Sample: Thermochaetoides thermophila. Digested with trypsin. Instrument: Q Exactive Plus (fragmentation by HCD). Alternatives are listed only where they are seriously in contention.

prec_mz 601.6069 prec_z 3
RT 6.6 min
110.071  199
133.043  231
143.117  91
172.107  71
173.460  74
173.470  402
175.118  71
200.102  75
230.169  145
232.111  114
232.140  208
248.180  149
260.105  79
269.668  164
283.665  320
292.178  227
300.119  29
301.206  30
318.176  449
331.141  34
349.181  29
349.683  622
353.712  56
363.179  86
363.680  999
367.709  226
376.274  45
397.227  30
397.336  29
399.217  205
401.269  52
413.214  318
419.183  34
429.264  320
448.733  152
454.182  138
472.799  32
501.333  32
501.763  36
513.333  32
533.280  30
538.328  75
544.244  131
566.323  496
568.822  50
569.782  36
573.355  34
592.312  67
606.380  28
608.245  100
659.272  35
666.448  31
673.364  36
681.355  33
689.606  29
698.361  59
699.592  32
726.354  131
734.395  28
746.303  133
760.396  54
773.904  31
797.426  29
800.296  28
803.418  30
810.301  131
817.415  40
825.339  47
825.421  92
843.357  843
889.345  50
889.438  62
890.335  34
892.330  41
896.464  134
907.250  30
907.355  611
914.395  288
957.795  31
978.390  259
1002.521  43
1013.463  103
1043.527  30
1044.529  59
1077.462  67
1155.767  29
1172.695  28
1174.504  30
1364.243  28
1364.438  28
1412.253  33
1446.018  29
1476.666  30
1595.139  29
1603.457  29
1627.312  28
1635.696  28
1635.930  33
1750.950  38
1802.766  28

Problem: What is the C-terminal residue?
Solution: R, arginine.

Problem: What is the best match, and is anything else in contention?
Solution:
- [TMT6plex]-AGAHC[Carbamidomethyl]VAPSDM[Oxidation]NDGR - 0.99

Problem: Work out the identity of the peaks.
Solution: y1 +R 175.118 | y2 +G 232.140 | y5 +M[Oxidation]ND 608.245 | y7 +SD 810.301 | y8 +P 907.355 | y8++ 454.182 | y9 +A 978.390 | y10 +V 1077.462 | b1 +[TMT6plex]-A 301.206 | b3 +GA 429.264 | b4 +H 566.323 | b4++ 283.665 | b5 +C[Carbamidomethyl] 726.354 | b5++ 363.680 | b6 +V 825.421 | b6++ 413.214 | b7 +A 896.464 | b7++ 448.733 | y5-CH4SO 544.244 | y6-CH4SO 659.272 | y7-CH4SO 746.303 | y8-CH4SO 843.357 | y8-H2O 889.345 | y8-NH3 890.335 | y9-CH4SO 914.395 | y10-CH4SO 1013.463 | a3 401.269 | a4 538.328 | a5 698.361 | a6 797.426 | internal C[Carbamidomethyl]V-CO 232.111 | internal C[Carbamidomethyl]V 260.105 | internal PSD 300.119 | internal C[Carbamidomethyl]VA 331.141 | immonium H 110.071 | immonium C(cam) 133.043 | tag ion 230.169

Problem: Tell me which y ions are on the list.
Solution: y1, y2, y5, y7, y8, y9 and y10.

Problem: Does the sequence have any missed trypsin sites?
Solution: Zero missed sites.

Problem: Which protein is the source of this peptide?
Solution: Delta-aminolevulinic acid dehydratase (CTHT_0051940, G0SDI8, Chaetomium thermophilum), residues 213 to 227.